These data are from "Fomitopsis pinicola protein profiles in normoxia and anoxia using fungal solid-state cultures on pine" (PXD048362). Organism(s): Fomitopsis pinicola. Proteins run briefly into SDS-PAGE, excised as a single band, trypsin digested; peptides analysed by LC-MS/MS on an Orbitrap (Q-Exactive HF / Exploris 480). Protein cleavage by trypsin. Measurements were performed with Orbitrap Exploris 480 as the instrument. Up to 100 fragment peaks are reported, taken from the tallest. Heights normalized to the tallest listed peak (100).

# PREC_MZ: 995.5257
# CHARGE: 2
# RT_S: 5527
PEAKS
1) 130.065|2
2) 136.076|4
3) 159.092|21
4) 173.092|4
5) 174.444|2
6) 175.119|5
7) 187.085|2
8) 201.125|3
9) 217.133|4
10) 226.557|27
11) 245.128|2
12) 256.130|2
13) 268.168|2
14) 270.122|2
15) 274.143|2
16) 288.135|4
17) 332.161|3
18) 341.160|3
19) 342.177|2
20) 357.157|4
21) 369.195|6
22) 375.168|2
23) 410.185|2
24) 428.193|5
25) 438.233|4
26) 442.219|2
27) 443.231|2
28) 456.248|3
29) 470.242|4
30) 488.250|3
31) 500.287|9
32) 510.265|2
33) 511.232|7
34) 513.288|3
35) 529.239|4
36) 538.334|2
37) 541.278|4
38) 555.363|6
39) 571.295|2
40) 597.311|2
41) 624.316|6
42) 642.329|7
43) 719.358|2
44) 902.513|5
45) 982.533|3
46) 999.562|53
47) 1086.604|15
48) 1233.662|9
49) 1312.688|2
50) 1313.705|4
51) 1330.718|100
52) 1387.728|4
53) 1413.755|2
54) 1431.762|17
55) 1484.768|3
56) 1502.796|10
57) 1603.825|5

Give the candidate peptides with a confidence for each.
LSWTATPFSPPSYPLAVR - secure

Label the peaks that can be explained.
175.119 y1 +R, 555.363 y5, 902.513 y8 +PSY, 999.562 y9 +P, 500.287 y9^2, 1086.604 y10 +S, 1233.662 y11 +F, 1330.718 y12 +P, 1431.762 y13 +T, 1502.796 y14 +A, 201.125 b2 +LS, 488.250 b4 +WT, 538.334 y5-NH3, 982.533 y9-NH3, 1312.688 y12-H2O, 1313.705 y12-NH3, 1413.755 y13-H2O, 369.195 b3-H2O, 470.242 b4-H2O, 541.278 b5-H2O, 642.329 b6-H2O, 173.092 internal-TA, 217.133 internal-PF-CO, 245.128 internal-PF, 270.122 internal-WT-H2O, 288.135 internal-WT, 332.161 internal-PFS, 357.157 internal-SWT-H2O, 375.168 internal-SWT, 136.076 immonium Y, 159.092 immonium W

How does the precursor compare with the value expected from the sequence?
Calculated m/z: 995.5253; error: +0.4 ppm.

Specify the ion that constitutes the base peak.
That's y12 at m/z 1330.718, in other words the last 12 residues (PFSPPSYPLAVR), charge 1+.

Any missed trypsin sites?
No, none.